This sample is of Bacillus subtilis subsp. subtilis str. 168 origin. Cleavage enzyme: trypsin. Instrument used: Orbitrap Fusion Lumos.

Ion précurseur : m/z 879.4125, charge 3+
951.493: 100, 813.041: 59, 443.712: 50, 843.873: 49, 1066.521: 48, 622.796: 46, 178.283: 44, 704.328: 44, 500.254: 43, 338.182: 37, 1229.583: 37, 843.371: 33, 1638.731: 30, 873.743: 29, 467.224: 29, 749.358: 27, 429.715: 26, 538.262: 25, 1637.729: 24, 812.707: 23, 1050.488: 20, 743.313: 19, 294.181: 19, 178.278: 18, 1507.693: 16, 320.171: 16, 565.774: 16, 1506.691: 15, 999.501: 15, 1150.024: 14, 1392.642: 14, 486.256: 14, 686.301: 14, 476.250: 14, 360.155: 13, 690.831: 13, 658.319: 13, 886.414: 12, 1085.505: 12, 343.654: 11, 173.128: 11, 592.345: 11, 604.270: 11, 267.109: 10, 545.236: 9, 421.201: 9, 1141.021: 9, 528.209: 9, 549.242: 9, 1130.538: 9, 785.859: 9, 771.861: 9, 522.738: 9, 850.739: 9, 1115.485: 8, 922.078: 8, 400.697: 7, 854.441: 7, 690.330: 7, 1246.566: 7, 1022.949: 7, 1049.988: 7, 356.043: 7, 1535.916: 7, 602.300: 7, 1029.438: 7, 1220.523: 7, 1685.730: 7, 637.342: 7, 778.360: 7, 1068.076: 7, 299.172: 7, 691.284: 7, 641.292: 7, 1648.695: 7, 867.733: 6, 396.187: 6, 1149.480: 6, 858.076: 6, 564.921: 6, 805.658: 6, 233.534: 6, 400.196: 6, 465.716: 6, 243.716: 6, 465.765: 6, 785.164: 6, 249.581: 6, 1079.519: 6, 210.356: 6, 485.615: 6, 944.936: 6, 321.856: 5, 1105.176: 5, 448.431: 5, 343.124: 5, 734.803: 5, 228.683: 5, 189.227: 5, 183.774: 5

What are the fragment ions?
294.181,y_2 +FK
592.345,y_5 +NAL
854.441,y_7 +FD
951.493,y_8 +P
476.250,y_8(2+)
1066.521,y_9 +D
1229.583,y_10 +Y
1392.642,y_11 +Y
1506.691,y_12 +N
1637.729,y_13 +M
1049.988,y_17(2+)
1085.505,y_18(2+) +A
1150.024,y_19(2+) +E
812.707,y_20(3+) +H
338.182,b_3 +SLH
467.224,b_4 +E
538.262,b_5 +A
749.358,b_7 +PN
886.414,b_8 +H
443.712,b_8(2+)
999.501,b_9 +I
500.254,b_9(2+)
1130.538,b_10 +M
565.774,b_10(2+)
622.796,b_11(2+) +N
704.328,b_12(2+) +Y
785.859,b_13(2+) +Y
1685.730,b_14 +D
843.371,b_14(2+)
1022.949,b_17(2+) +PFD
1115.485,b_19(2+) +NA
1141.021,y_19-H2O(2+)
320.171,b_3-H2O
173.128,a_2
873.743,p-NH3(3+)
267.109,int(HE)
299.172,int(NAL)
360.155,int(DPF)
545.236,int(PFDNA)
658.319,int(PFDNAL)
813.041,y_20(3+) 13C
843.873,b_14(2+) 13C
1507.693,y_12 13C
1638.731,y_13 13C

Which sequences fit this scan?
SLHEAPNHIMNYYDPFDNALFK [secure]